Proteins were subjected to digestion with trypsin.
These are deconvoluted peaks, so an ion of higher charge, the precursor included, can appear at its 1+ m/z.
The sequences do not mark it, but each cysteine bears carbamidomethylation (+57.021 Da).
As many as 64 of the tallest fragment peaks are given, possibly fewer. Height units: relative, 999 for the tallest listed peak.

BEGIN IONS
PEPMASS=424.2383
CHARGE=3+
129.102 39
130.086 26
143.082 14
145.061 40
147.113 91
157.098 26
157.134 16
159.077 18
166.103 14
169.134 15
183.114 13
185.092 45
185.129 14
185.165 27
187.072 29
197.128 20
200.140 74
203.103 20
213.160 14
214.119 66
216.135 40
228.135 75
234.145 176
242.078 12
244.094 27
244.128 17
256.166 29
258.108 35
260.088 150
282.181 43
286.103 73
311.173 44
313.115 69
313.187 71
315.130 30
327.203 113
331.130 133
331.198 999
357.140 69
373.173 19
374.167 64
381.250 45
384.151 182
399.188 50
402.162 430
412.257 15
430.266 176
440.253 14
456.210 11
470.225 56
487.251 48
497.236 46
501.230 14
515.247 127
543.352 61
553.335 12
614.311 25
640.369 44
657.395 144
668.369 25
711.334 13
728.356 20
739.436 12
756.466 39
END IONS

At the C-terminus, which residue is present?
Lysine, written K.

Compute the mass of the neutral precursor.
Taking the proton mass 1.00728 off the m/z and then multiplying by 3 gives 1269.693 Da.

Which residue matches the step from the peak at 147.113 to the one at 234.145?
A difference of 87.032 is observed; it matches serine (S), residue mass 87.032.

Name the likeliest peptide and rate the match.
  SGDAAIVNLVPSK - secure, 99%

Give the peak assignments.
129.102 → y1-H2O
130.086 → y1-NH3
143.082 → int(AA)
145.061 → b2
147.113 → y1
157.098 → y3-H2O^2
157.134 → int(AI-CO)
159.077 → int(DA-CO)
166.103 → y3^2
169.134 → int(VP-CO)
185.092 → int(PS)
185.129 → int(AI)
185.165 → int(IV-CO)
187.072 → int(DA)
197.128 → int(VP)
200.140 → int(NL-CO)
213.160 → int(IV)
214.119 → int(VN)
216.135 → y2-H2O
228.135 → int(NL)
234.145 → y2
242.078 → b3-H2O
244.094 → int(GDA)
256.166 → int(AAI)
258.108 → int(DAA)
260.088 → b3
313.115 → b4-H2O
313.187 → y3-H2O
315.130 → int(GDAA)
327.203 → int(IVN)
331.198 → y3
374.167 → a5
384.151 → b5-H2O
402.162 → b5
412.257 → y4-H2O
430.266 → y4
487.251 → a6
497.236 → b6-H2O
515.247 → b6
543.352 → y5
614.311 → b7
640.369 → y6-NH3
657.395 → y6
711.334 → b8-NH3
728.356 → b8
739.436 → y7-NH3
756.466 → y7

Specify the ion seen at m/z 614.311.
The identity of the m/z 614.311 peak is b7: the first 7 residues (SGDAAIV), charge 1+.

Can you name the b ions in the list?
b2, b3, b5, b6, b7 and b8.